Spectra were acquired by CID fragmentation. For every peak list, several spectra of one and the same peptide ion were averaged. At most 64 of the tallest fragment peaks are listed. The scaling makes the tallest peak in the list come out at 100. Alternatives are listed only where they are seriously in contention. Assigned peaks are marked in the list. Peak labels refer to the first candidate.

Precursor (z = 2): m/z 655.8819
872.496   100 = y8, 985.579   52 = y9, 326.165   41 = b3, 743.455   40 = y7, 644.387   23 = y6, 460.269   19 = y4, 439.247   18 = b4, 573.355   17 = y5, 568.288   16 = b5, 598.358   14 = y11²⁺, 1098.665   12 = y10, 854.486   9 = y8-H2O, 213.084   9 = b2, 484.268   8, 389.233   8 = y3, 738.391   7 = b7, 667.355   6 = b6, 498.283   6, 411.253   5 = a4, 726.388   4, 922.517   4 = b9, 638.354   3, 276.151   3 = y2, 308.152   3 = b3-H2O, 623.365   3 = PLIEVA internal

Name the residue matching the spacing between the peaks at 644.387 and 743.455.
The gap amounts to 99.068; the matching residue is valine (V) at residue mass 99.068.

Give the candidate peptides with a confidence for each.
DPLIEVAIALEK
Confidence: 0.99

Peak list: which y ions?
y2, y3, y4, y5, y6, y7, y8, y9, y10 and y11.

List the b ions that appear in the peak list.
b2, b3, b4, b5, b6, b7 and b9.

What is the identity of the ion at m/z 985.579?
The peak at m/z 985.579 is assigned to y9, which represents the last 9 residues (IEVAIALEK), charge 1+.

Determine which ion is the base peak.
m/z 872.496: y8, the last 8 residues (EVAIALEK), charge 1+.